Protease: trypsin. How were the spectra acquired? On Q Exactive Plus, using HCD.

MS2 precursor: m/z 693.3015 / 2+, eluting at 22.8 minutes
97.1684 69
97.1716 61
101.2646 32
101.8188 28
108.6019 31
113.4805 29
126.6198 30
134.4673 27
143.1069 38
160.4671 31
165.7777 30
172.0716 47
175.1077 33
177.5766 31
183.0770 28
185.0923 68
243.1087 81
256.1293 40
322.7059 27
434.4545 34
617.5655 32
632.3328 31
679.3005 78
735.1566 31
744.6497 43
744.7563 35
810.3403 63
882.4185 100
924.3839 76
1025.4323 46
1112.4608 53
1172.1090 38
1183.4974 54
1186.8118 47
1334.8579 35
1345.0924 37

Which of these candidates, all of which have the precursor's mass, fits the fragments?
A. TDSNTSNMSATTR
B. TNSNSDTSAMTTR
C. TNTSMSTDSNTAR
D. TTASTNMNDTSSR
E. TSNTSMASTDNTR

TTASTNMNDTSSR, listed as D. Matched fragment ions of the b and y series: 0 for A, 0 for B, 0 for C, 6 for D and 0 for E.

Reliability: 99%
Fragment ions:
175.1077	a2
185.0923	b2-H2O
256.1293	b3-H2O
679.3005	y6
810.3403	y7
924.3839	y8
1025.4323	y9
1112.4608	y10
1183.4974	y11